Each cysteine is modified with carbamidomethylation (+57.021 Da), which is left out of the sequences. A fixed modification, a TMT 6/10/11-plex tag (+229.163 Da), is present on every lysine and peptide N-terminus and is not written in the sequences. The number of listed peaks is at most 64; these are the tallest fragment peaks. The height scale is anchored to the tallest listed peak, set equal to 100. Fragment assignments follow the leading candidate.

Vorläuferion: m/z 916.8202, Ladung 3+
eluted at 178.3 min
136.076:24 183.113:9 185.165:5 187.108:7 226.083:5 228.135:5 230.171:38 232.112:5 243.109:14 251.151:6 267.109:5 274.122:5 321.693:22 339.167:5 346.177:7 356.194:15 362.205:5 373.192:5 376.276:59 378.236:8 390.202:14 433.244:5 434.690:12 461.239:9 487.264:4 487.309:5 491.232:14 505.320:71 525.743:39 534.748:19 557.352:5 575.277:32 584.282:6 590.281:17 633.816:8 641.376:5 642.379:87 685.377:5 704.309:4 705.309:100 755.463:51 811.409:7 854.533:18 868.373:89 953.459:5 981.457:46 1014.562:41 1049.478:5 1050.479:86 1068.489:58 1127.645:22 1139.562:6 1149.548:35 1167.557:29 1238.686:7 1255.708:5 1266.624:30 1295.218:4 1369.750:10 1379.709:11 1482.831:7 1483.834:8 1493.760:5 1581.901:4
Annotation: imm Y (136.076), SV internal (187.108), LN internal (228.135), whole tag (230.171), NQ internal (243.109), LH internal (251.151), HE internal (267.109), LC internal (274.122), y3^2+ (321.693), LNQ internal (356.194), a1 (362.205), LCV internal (373.192), y1 (376.276), y4^2+ (378.236), b1 (390.202), a2 (433.244), b2 (461.239), y2-H2O (487.309), y2 (505.320), b3 (590.281), y3 (642.379), y9^2+ (685.377), b4 (705.309), y4 (755.463), y5 (854.533), b5 (868.373), a6 (953.459), b6 (981.457), y6 (1014.562), b7-H2O (1050.479), b7 (1068.489), y7 (1127.645), a8 (1139.562), b8-H2O (1149.548), b8 (1167.557), y8-NH3 (1238.686), y8 (1255.708), b9 (1266.624), y9 (1369.750), b10 (1379.709), y10 (1482.831), y10 iso1 (1483.834), b11 (1493.760), y11 (1581.901)
Potential peptides:
1) CAEDYLSVVLNQLCVLHEK - 99%
Molecular formula: C115[13C]8H200N28[15N]2O36S2
Theoretical neutral mass: 2747.4392 Da
Precursor error: -0.2 ppm
Bond coverage: 18 of 18
Protein's organism: Homo sapiens
Precursor neutral mass: 2747.439 Da
Cleavage: one end was not made by the enzyme

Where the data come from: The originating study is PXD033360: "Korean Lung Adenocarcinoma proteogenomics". The analysed material came from Homo sapiens. Cleavage enzyme: trypsin. Instrument and fragmentation method: Q Exactive, HCD.